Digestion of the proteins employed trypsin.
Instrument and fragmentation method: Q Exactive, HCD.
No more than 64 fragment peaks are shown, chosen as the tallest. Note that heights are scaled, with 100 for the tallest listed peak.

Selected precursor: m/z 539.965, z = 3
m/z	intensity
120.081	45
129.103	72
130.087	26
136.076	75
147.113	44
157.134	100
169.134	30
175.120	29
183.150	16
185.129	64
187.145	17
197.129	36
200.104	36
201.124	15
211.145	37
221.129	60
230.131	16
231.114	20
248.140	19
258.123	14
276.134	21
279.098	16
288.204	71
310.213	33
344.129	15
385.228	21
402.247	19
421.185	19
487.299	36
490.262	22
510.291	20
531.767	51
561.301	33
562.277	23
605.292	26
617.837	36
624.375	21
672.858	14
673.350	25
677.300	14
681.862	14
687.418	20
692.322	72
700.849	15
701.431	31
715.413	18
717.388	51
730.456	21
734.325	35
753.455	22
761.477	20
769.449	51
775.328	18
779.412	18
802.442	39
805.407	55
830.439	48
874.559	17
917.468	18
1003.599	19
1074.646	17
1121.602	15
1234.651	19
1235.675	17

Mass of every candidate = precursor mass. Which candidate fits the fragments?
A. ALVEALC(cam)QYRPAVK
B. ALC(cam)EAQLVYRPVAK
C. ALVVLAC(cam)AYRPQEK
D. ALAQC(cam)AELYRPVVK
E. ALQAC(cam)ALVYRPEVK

Select D (ALAQC(cam)AELYRPVVK). The number of matched b and y ions is 3 for A, 3 for B, 3 for C, 10 for D and 7 for E.

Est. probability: 0.99
Explained peaks: 157.134 a2, 136.076 Imm-Y, 129.103 y1-H2O, 185.129 b2, 717.388 y12++, 147.113 y1, 617.837 y10++, 130.087 y1-NH3, 673.350 y11-NH3++, 761.477 y6, 1234.651 y10, 1003.599 y8, 1074.646 y9, 874.559 y7, 681.862 y11++, 672.858 y11-H2O++
Probable second peptide in the scan: YDDSLAAGLR/2 at m/z 540.77, with 175.120 y1, 279.098 b2, 288.204 y2, 487.299 y5, 687.418 y7, 802.442 y8, 917.468 y9